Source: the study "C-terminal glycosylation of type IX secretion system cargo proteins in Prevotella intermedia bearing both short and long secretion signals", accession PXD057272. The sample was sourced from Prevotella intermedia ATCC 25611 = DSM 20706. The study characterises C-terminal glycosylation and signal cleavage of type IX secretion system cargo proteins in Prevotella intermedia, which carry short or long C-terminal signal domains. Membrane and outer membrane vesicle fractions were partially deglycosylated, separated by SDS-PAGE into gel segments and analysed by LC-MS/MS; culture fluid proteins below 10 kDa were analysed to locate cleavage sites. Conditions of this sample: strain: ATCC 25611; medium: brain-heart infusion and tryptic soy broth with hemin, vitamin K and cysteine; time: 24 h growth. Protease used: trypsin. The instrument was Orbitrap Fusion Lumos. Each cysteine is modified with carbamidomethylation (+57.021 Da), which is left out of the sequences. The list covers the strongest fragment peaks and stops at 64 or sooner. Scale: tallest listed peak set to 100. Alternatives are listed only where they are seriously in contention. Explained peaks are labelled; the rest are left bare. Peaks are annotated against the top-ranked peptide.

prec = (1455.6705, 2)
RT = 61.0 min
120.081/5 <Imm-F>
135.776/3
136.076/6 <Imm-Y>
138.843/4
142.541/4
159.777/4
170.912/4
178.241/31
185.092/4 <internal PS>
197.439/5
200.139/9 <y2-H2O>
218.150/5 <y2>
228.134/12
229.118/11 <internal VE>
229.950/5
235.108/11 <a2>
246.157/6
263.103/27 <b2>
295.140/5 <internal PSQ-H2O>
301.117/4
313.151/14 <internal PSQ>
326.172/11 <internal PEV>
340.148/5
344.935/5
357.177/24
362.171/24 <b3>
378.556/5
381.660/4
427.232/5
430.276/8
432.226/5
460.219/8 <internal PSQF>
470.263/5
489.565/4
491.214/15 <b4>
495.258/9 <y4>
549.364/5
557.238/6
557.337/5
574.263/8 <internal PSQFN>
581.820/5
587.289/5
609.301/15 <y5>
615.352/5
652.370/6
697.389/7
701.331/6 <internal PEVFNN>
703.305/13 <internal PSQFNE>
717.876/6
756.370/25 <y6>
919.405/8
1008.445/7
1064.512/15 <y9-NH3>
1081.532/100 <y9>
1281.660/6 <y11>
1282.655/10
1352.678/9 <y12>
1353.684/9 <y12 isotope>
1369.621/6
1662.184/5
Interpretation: DFVEMPSQFNESFASIPEVFNNYAK 90%
PTMs: none
Calculated monoisotopic mass: 2909.3218 Da
Share of listed intensity explained: 61%
Backbone bonds with an ion: 10 of 24
Order not shown by the fragments: D1-F2, M5-F13, S15-I16, P17-V19, N22-Y23, A24-K25
Likely also present: NIELNIPFVTAAM[+15.9949]DTVTESSM[+15.9949]AIAIAR/2 at m/z 1455.73, with b2 (228.134) | y2 (246.157) | b3 (357.177) | y4 (430.276) | b4 (470.263) | b6 (697.389)